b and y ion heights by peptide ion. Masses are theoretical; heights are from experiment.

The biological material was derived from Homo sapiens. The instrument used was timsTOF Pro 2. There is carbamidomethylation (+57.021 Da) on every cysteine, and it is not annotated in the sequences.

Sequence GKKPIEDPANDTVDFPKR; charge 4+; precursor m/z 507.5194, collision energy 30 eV
400.267 -- 100 [y3]
547.335 -- 73 [y4]
303.214 -- 58 [y2]
1162.585 -- 55 [y10]
384.716 -- 54 [b7++]
662.362 -- 50 [y5]
653.398 -- 45 [b6]
862.478 -- 42 [y7]
761.430 -- 39 [y6]
768.425 -- 38 [b7]
583.296 -- 26 [b11++]
977.505 -- 12 [y8]

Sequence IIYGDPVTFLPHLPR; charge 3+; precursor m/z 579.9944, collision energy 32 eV
619.367 -- 100 [y5]
980.568 -- 47 [y8]
385.256 -- 33 [y3]
522.315 -- 30 [y4]
879.520 -- 30 [y7]
756.404 -- 29 [y13++]
540.322 -- 27 [y9++]
732.452 -- 27 [y6]
1176.689 -- 23 [y10]
1079.636 -- 16 [y9]
310.187 -- 10 [y5++]
588.848 -- 9 [y10++]
272.172 -- 7 [y2]

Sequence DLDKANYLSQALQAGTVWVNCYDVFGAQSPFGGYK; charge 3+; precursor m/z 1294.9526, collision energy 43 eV
755.372 -- 100 [y7]
1256.102 -- 100 [b22++]
367.198 -- 85 [y3]
1174.571 -- 85 [b21++]
794.902 -- 81 [b15++]
1608.259 -- 79 [b29++]
988.000 -- 75 [b18++]
1332.631 -- 72 [y24++]
1158.558 -- 69 [y11]
1313.616 -- 64 [b23++]
668.340 -- 63 [y6]
1257.626 -- 61 [y12]
1276.089 -- 57 [y23++]
424.219 -- 55 [y4]
310.176 -- 54 [y2]
1332.679 -- 52 [b12]
1372.653 -- 52 [y13]
1047.973 -- 37 [y18++]
1368.150 -- 36 [y25++]
1432.179 -- 36 [y26++]
1475.695 -- 34 [y27++]
1564.743 -- 34 [b28++]
571.287 -- 33 [y5]
1148.558 -- 33 [b10]
1094.555 -- 30 [b20++]
1148.031 -- 30 [y20++]
1436.684 -- 30 [b25++]
1531.775 -- 30 [b14]
766.391 -- 19 [b14++]
472.240 -- 18 [b4]
730.873 -- 18 [b13++]
1212.060 -- 16 [y22++]
1363.150 -- 16 [b24++]
1460.738 -- 16 [b13]
1465.195 -- 16 [b26++]
1535.717 -- 16 [y14]
657.320 -- 15 [b6]
883.431 -- 15 [y8]
1011.489 -- 15 [y10]
1037.534 -- 15 [b19++]
1219.595 -- 15 [b11]
1689.844 -- 15 [b16]

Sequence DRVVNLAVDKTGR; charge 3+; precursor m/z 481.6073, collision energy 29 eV
584.315 -- 100 [b5]
461.283 -- 46 [y4]
576.310 -- 36 [y5]
371.204 -- 35 [b3]
675.378 -- 28 [y6]
746.416 -- 27 [y7]
272.135 -- 23 [b2]
768.436 -- 21 [b7]
606.341 -- 19 [b11++]
470.272 -- 18 [b4]
373.711 -- 9 [y7++]
664.394 -- 9 [y12++]
288.659 -- 9 [y5++]
697.399 -- 4 [b6]
973.543 -- 4 [y9]
333.188 -- 3 [y3]
586.343 -- 3 [y11++]

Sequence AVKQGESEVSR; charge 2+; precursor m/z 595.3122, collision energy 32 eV
490.262 -- 100 [y4]
577.294 -- 93 [y5]
299.208 -- 92 [b3]
891.417 -- 73 [y8]
427.266 -- 72 [b4]
763.358 -- 63 [y7]
1019.512 -- 31 [y9]
706.337 -- 14 [y6]

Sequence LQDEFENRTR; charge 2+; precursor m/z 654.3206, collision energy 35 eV
546.311 -- 100 [y4]
951.464 -- 93 [y7]
675.353 -- 88 [y5]
357.177 -- 75 [b3]
242.150 -- 34 [b2]
276.167 -- 33 [y2]
762.330 -- 21 [b6]
1032.474 -- 16 [b8]
486.219 -- 15 [b4]
633.288 -- 15 [b5]

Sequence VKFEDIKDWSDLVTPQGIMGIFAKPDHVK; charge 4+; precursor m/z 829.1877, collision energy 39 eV
595.320 -- 100 [y5]
1077.075 -- 96 [y20++]
383.240 -- 57 [y3]
770.919 -- 54 [y14++]
228.171 -- 53 [b2]
682.330 -- 53 [b11++]
246.181 -- 49 [y2]
919.503 -- 42 [y17++]
581.301 -- 40 [b9++]
556.317 -- 37 [y10++]
732.393 -- 36 [b6]
678.379 -- 35 [y12++]
619.309 -- 28 [b5]
738.872 -- 28 [b12++]
1111.626 -- 28 [y10]
975.515 -- 27 [b8]
375.239 -- 26 [b3]
794.452 -- 26 [y7]
1036.539 -- 24 [b18++]
1170.115 -- 23 [y21++]
1242.666 -- 23 [y11]
838.930 -- 22 [b14++]
723.415 -- 21 [y6]
869.969 -- 21 [y16++]
819.445 -- 21 [y15++]
941.520 -- 10 [y8]
1676.853 -- 10 [b14]
706.890 -- 9 [y13++]
788.406 -- 9 [b13++]
1248.626 -- 9 [b10]
1291.675 -- 9 [y23++]

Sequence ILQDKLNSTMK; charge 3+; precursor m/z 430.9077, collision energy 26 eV
227.175 -- 100 [b2]
821.455 -- 82 [y7]
936.482 -- 79 [y8]
589.316 -- 52 [y10++]
468.745 -- 51 [y8++]
466.233 -- 48 [y4]
379.201 -- 25 [y3]
580.276 -- 12 [y5]
693.360 -- 12 [y6]

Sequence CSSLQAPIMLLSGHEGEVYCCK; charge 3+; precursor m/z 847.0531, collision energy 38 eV
946.939 -- 100 [y16++]
335.102 -- 90 [b3]
248.070 -- 84 [b2]
1046.487 -- 79 [y18++]
841.405 -- 69 [b16++]
307.143 -- 62 [y2]
576.245 -- 53 [b5]
982.457 -- 53 [y17++]
719.808 -- 52 [y12++]
591.239 -- 51 [y9++]
647.282 -- 49 [b6]
1146.545 -- 45 [y20++]
915.370 -- 42 [y7]
744.334 -- 40 [b7]
1325.525 -- 39 [y11]
776.350 -- 37 [y13++]
1103.029 -- 34 [y19++]
448.186 -- 31 [b4]
988.459 -- 24 [b9]
630.237 -- 23 [y4]
1438.609 -- 23 [y12]
841.870 -- 22 [y14++]
1044.412 -- 21 [y8]
1551.693 -- 21 [y13]
898.412 -- 20 [y15++]
619.750 -- 19 [y10++]
1238.493 -- 19 [y10]
467.174 -- 10 [y3]
955.461 -- 10 [b18++]
663.266 -- 9 [y11++]
729.306 -- 9 [y5]
1181.471 -- 9 [y9]
1190.061 -- 9 [y21++]

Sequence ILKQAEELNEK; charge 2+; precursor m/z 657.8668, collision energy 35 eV
632.325 -- 100 [y5]
483.329 -- 83 [b4]
960.463 -- 70 [y8]
1088.558 -- 59 [y9]
503.282 -- 17 [y4]
832.405 -- 15 [y7]

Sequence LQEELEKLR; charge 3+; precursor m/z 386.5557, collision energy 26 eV
545.341 -- 100 [y4]
658.425 -- 100 [y5]
288.203 -- 54 [y2]
500.235 -- 46 [b4]
787.467 -- 37 [y6]
242.150 -- 36 [b2]
416.298 -- 26 [y3]
916.510 -- 13 [y7]

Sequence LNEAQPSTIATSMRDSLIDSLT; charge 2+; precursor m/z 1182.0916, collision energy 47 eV
556.273 -- 100 [b5]
428.214 -- 55 [b4]
1409.694 -- 54 [y13]
435.209 -- 48 [y4]
954.489 -- 47 [b9]
1500.748 -- 45 [b14]
357.177 -- 39 [b3]
661.377 -- 31 [y6]
1150.577 -- 28 [y10]
653.325 -- 26 [b6]
1025.526 -- 12 [b10]
1338.657 -- 12 [y12]
548.293 -- 11 [y5]
1237.609 -- 11 [y11]

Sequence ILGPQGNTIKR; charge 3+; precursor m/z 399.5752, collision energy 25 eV
688.410 -- 100 [y6]
485.775 -- 78 [y9++]
408.738 -- 60 [y7++]
631.389 -- 38 [y5]
816.469 -- 34 [y7]
566.330 -- 24 [b6]
457.264 -- 22 [y8++]
517.346 -- 16 [y4]
781.420 -- 14 [b8]
284.197 -- 8 [b3]